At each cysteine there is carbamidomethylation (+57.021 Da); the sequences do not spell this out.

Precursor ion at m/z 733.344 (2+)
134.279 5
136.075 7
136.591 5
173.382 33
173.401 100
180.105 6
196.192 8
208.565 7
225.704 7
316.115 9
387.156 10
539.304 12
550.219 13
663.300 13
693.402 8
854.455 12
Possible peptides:
1. DAEAYLGDTVNQAV, strong
PTMs: none
Theoretical neutral mass: 1464.6733 Da
Bond coverage: 4 of 13
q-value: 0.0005
Protein: Chaperone protein DnaK (dnaK, A0A0D8FY77)
Observed mass: 1464.673 Da
Termini: one end was not made by the enzyme
Fragment annotation:
| m/z | ion |
|---|---|
| 550.219 | b5 |
| 663.300 | b6 |
| 387.156 | b4 |
| 316.115 | b3 |
| 136.075 | immonium Y |

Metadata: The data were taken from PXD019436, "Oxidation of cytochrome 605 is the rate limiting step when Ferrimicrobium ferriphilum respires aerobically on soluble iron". The sample originates from Ferrimicrobium acidiphilum DSM 19497. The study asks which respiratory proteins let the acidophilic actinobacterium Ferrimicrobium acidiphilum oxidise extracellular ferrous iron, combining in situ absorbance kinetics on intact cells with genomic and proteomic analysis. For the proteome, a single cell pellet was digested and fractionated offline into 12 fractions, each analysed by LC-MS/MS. Conditions of this sample: run type: fraction series; strain: DSM 19497; material: cells; fraction: basic reverse phase fraction 04. Digestion was done with trypsin. Acquisition: HCD on Orbitrap Fusion.